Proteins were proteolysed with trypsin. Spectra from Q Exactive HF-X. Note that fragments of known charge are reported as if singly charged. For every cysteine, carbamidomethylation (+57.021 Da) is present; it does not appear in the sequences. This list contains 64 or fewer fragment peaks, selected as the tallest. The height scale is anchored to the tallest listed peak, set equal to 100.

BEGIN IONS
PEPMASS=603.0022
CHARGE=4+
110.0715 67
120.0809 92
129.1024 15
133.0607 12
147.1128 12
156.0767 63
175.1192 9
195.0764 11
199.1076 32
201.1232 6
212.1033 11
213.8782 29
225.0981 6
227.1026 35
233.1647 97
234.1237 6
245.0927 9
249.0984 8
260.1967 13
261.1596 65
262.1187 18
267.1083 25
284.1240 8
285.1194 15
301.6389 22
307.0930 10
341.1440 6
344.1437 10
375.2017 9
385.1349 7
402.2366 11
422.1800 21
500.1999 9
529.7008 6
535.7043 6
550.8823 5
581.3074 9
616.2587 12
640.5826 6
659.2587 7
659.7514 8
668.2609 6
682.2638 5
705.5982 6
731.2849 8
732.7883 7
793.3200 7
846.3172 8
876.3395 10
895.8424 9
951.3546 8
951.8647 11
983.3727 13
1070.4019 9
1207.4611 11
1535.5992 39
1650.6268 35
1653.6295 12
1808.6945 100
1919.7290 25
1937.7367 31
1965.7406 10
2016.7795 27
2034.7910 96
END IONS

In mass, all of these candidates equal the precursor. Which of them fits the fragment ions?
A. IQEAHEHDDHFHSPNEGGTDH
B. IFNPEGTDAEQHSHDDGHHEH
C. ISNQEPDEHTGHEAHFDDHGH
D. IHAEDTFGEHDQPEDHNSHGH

IFNPEGTDAEQHSHDDGHHEH, candidate B. b and y ions with a match: 1 for A, 21 for B, 2 for C and 1 for D.

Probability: 99%
Peak identities:
156.0767 y1+
285.1194 y2+
422.1800 y3+
616.2587 y5+
731.2849 y6+
846.3172 y7+
983.3727 y8+
1070.4019 y9+
535.7043 y9++
1207.4611 y10+
668.2609 y11++
732.7883 y12++
1535.5992 y13+
1650.6268 y14+
550.8823 y14+++
876.3395 y15++
1808.6945 y16+
1937.7367 y17+
2034.7910 y18+
261.1596 b2+
375.2017 b3+
267.1083 y2-H2O+
659.2587 y11-H2O++
659.7514 y11-NH3++
895.8424 y16-H2O++
1919.7290 y17-H2O+
2016.7795 y18-H2O+
233.1647 a2+
199.1076 internal PE-CO
212.1033 internal NP
225.0981 internal HS
227.1026 internal PE
234.1237 internal FN-CO
262.1187 internal FN
284.1240 internal PEG
341.1440 internal NPE
500.1999 internal PEGTD
110.0715 Imm-H
120.0809 Imm-F